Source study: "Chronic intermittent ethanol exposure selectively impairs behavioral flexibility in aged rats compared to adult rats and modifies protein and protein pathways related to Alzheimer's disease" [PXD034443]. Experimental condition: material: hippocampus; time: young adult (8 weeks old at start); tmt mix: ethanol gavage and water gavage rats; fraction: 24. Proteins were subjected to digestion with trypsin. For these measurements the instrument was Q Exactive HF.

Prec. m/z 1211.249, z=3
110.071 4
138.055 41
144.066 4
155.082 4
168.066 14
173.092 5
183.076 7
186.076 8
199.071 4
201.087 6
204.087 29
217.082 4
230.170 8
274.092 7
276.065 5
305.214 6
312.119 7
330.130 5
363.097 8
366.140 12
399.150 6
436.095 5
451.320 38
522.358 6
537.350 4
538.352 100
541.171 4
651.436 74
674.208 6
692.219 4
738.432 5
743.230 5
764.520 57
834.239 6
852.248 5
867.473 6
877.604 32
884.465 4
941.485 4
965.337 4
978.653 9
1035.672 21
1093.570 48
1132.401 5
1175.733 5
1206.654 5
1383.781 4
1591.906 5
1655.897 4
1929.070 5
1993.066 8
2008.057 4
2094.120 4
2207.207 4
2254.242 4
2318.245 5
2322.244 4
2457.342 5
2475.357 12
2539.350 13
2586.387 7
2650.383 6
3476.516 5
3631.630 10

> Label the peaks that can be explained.
y1 at 451.320, y2 at 538.352, y3 at 651.436, y4 at 764.520, y5 at 877.604, y6 at 978.653, y7 at 1035.672, y11 at 1383.781, y15 at 1655.897, y18 at 1993.066, y19 at 2094.120, y20 at 2207.207, y23 at 2539.350, b2 at 201.087, b3 at 330.130, b6 at 692.219, b7 at 852.248, b8 at 965.337, y9-CH4SO at 1175.733, y15-CH4SO at 1591.906, y18-CH4SO at 1929.070, y21-NH3 at 2318.245, y23-CH4SO at 2475.357, y24-NH3 at 2650.383, b2-H2O at 183.076, b3-H2O at 312.119, b4-H2O at 399.150, b6-H2O at 674.208, b7-H2O at 834.239, b10-H2O at 1132.401, a2 at 173.092, int. ES-H2O at 199.071, int. ES at 217.082, int. C(cam)D at 276.065, int. SC(cam)D at 363.097, int. C(cam)DC(cam) at 436.095, immonium H at 110.071, intact tag at 305.214

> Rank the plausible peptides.
EAESC(cam)DC(cam)LQGFQLTHSLGGGTGSGM(ox)GTLLISK(tmtpro)
Assignment confidence: 0.99
Other candidates: none